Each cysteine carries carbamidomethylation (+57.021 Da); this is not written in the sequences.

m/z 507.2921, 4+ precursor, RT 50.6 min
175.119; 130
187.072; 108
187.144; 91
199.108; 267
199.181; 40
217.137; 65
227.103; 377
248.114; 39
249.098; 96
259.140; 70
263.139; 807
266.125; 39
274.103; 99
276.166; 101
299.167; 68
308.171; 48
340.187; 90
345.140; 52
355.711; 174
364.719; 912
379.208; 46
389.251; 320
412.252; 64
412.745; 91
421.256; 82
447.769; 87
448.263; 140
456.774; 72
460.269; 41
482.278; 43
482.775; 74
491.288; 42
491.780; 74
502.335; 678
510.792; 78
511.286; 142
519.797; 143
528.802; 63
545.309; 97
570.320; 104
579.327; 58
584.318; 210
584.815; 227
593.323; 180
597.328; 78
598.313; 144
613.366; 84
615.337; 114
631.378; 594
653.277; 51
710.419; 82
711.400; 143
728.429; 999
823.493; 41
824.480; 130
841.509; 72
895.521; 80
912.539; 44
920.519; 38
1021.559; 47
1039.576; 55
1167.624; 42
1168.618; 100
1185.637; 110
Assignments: 175.119 = y1 | 187.072 = GE internal | 199.108 = PE-CO internal | 227.103 = PE internal | 248.114 = b2-H2O | 249.098 = b2-NH3 | 259.140 = y2-NH3 | 266.125 = b2 | 274.103 = SGE internal | 276.166 = y2 | 299.167 = b5-H2O++ | 308.171 = b5++ | 340.187 = EIP internal | 345.140 = ASGE internal | 355.711 = b6-H2O++ | 379.208 = b3 | 389.251 = y3 | 412.252 = b7-H2O++ | 412.745 = b7-NH3++ | 421.256 = b7++ | 447.769 = b8-H2O++ | 448.263 = b8-NH3++ | 456.774 = b8++ | 460.269 = b4-H2O | 491.288 = b9-H2O++ | 491.780 = b9-NH3++ | 502.335 = y4 | 519.797 = b10-H2O++ | 528.802 = b10++ | 584.815 = b11-NH3++ | 593.323 = b11++ | 597.328 = b5-H2O | 598.313 = b5-NH3 | 613.366 = y5-H2O | 615.337 = b5 | 631.378 = y5 | 711.400 = b6-NH3 | 823.493 = b7-H2O | 824.480 = y15++ | 841.509 = b7 | 895.521 = b8-NH3 | 912.539 = b8 | 1039.576 = b10-NH3 | 1167.624 = b11-H2O | 1168.618 = b11-NH3 | 1185.637 = b11
Candidate: QHLVHILASGEIPEIITR 0.99
PTMs: none; Elemental formula: C91H152N26O26; Monoisotopic mass: 2025.1371 Da; Share of listed intensity explained: 60%; Bond coverage: 12 of 17; Protein's organism: Photorhabdus laumondii; Stretches of unproven order: Q1-H2, V4-H5, S9-G10, I12-P13

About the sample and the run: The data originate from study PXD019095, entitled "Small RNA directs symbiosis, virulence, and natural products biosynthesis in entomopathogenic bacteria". The material is from Photorhabdus laumondii. The digestion used trypsin. Instrument = Q Exactive.